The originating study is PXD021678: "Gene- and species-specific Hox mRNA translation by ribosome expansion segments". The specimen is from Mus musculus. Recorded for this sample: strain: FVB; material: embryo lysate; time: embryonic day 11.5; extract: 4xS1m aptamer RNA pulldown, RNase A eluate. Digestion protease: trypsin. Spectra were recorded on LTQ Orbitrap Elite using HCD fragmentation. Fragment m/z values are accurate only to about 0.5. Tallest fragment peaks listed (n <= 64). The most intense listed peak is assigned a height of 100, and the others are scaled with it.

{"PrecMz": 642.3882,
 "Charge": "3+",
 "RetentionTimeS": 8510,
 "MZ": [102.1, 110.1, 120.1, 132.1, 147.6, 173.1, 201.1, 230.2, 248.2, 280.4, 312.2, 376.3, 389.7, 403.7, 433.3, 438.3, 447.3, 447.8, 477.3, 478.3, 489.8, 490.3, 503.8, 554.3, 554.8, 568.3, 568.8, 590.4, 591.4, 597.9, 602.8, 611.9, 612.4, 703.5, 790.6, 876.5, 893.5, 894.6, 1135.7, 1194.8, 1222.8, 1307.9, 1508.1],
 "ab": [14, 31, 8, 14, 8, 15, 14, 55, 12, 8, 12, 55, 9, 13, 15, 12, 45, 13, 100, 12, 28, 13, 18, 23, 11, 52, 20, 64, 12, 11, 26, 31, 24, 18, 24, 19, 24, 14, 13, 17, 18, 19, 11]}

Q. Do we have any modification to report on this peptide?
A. Yes. Present: a TMT 6/10/11-plex tag on the N-terminus and a TMT 6/10/11-plex tag on K13.

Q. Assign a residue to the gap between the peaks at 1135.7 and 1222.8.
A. Taking the difference yields 87.1, in agreement with serine (S), residue mass 87.0.

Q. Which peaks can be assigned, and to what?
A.
ion	m/z
y1 +K[+229.1629]	376.3
y2 +T	477.3
y3 +L	590.4
y4 +L	703.5
y5 +S	790.6
b5++	403.7
b6 +S	893.5
b6++	447.3
b7++ +L	503.8
b8 +E	1135.7
b8++	568.3
b9 +S	1222.8
b9++	611.9
b6-NH3	876.5
b6-H2O++	438.3
b9-H2O++	602.8
y2 isotope	478.3
y3 isotope	591.4
b6 isotope	894.6

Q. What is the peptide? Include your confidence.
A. [+229.1629]-RVYSASLESLLTK[+229.1629] (confident)

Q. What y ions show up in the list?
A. y1, y2, y3, y4 and y5.